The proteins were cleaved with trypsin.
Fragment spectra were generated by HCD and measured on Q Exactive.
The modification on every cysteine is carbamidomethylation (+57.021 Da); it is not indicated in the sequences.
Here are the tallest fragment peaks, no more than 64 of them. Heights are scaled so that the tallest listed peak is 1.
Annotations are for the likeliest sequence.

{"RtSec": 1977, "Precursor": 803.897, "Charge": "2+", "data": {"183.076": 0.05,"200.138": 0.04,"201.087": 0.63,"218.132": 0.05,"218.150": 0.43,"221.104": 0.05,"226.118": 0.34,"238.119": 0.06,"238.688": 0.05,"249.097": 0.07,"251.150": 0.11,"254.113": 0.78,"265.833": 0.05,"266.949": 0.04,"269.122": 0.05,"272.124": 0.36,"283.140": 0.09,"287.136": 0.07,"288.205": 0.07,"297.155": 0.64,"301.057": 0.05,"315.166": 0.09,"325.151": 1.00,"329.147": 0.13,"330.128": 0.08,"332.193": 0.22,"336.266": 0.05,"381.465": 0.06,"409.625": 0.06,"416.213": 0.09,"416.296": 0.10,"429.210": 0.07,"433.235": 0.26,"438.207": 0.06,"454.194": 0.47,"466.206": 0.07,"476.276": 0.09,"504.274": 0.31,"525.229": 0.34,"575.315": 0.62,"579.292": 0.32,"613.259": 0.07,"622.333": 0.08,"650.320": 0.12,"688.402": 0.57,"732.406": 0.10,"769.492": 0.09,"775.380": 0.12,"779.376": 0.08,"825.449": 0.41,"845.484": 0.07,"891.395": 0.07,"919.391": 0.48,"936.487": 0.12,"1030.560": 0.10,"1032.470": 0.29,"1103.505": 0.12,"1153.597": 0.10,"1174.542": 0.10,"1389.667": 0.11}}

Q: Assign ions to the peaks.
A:
y2 +AK	218.150
y3 +N	332.193
y4 +T	433.235
y5 +A	504.274
y6 +A	575.315
y7 +L	688.402
y8 +H	825.449
y11 +AEQ	1153.597
b2 +(-17.03)-QA	183.076
b3 +A	254.113
b4 +A	325.151
b5 +E	454.194
b6 +A	525.229
b9 +EQH	919.391
b10 +L	1032.470
b11 +A	1103.505
b12 +A	1174.542
y2-H2O	200.138
y3-NH3	315.166
y4-NH3	416.213
y9-NH3	936.487
a3	226.118
a4	297.155
a9	891.395
AE internal	201.087
HL internal	251.150
ATN-H2O internal	269.122
AAE internal	272.124
ATN internal	287.136
AEQ internal	329.147
EAE internal	330.128
AEQH internal	466.206

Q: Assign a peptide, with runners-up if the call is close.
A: (-17.03)-QAAAEAEQHLAATNAK
Estimated confidence: 99%
Not ruled out: nothing close

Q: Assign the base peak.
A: It is b4 at m/z 325.151: the first 4 residues (QAAA), charge 1+.

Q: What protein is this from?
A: Dynein heavy chain (LMXM_28_2880, E9B0B0), residues 2973 to 2988.

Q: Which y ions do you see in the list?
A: y2, y3, y4, y5, y6, y7, y8 and y11.